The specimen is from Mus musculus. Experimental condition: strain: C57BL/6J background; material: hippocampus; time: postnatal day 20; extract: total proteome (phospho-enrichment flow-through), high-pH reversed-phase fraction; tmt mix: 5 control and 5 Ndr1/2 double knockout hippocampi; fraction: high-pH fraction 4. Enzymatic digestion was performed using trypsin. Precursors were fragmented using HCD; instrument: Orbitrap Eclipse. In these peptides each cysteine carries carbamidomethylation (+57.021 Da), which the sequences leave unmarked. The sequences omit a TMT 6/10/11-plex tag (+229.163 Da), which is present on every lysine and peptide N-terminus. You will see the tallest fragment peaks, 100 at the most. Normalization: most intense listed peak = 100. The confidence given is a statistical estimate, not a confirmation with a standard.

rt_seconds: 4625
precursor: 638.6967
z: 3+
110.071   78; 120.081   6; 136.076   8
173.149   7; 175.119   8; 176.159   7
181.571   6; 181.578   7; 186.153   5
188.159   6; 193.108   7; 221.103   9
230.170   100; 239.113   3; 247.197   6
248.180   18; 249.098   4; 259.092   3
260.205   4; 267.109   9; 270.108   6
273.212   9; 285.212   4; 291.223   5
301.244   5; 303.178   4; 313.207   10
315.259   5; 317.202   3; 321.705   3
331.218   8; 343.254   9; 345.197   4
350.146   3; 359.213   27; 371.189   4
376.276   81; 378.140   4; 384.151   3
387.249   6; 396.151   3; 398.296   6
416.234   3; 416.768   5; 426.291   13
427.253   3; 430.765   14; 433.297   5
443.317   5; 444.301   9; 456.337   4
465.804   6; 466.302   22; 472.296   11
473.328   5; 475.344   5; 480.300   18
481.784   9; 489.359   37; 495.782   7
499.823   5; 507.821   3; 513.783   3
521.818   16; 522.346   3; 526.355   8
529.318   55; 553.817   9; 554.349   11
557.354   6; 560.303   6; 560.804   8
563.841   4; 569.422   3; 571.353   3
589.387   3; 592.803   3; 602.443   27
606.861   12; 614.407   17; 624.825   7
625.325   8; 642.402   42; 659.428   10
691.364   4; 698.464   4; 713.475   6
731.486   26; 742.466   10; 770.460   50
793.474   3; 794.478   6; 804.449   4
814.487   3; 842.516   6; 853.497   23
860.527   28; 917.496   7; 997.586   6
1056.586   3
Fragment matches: y1 at 376.28, y2 at 489.36, y3 at 602.44, y4 at 731.49, y5 at 860.53, y5++ at 430.77, y6 at 997.59, b1 at 359.21, b2 at 472.30, b3 at 529.32, b4 at 642.40, b5 at 770.46, b6 at 917.50, y4-H2O at 713.48, y5-H2O at 842.52, b6-CH4SO at 853.50, a1 at 331.22, a2 at 444.30, a4 at 614.41, a5 at 742.47, internal HE-CO at 239.11, internal HE-H2O at 249.10, internal EE at 259.09, internal HE at 267.11, internal HEE-H2O at 378.14, internal HEE at 396.15, imm H at 110.07, cleaved tag at 230.17
Best hit: EIGLQM[Oxidation]HEELLK [secure, 99%]
Molecular formula: C79[13C]8H146N18[15N]2O25S | Organism: Mus musculus